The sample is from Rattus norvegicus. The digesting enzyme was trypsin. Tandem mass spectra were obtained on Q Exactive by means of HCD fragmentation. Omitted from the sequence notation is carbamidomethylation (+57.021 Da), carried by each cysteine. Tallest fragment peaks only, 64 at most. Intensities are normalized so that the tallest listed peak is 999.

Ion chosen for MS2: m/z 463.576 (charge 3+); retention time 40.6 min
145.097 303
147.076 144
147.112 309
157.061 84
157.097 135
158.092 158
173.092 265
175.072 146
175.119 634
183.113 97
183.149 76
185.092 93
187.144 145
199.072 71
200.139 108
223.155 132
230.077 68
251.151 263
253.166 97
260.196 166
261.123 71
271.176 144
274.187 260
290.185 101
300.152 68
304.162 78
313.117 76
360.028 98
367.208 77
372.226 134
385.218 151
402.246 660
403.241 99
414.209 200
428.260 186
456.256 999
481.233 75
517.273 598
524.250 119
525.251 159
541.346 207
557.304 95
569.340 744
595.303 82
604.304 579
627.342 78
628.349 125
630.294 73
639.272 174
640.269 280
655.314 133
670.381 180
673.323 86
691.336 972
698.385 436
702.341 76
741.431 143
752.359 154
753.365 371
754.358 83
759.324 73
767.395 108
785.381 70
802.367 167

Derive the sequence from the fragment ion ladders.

Charge 3+ and m/z 463.576 put the neutral mass of the precursor at 1387.706 Da.

y series read C-terminus first; origin at water plus a proton (19.018):
y1 175.119: +156.101 = R
y2 274.187: +99.068 = V
y3 402.246: +128.059 = Q
y4 517.273: +115.027 = D
y5 604.304: +87.031 = S
y6 691.336: +87.032 = S
The last y ion falls 697.38 short of MH+, which corresponds to an unread stretch

In the b series, reading runs from the N-terminus and begins at a proton (1.007):
b(n) 456.256: +455.249 = an unread stretch
b(n) 569.340: +113.084 = L/I
b(n) 698.385: +129.045 = E

Result: <455.249>LESSDQVR, incomplete where a mass is shown. L is written for L/I.

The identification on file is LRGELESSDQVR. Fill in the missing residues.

455.249 Da is LRGE, whose residues add up to 455.249.
Its calculated mass is 1387.706 Da, and the precursor gives 1387.706.

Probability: 99%
Annotation: 456.26 is b4, 691.34 is y6, 569.34 is b5, 402.25 is y3, 175.12 is y1, 517.27 is y4, 604.30 is y5, 698.39 is b6, 274.19 is y2, 541.35 is a5, 428.26 is a4, 802.37 is y7-H2O, 158.09 is y1-NH3, 385.22 is y3-NH3, 175.07 is SS internal, 147.08 is SS-CO internal, 253.17 is b2-NH3, 673.32 is y6-H2O, 157.06 is SS-H2O internal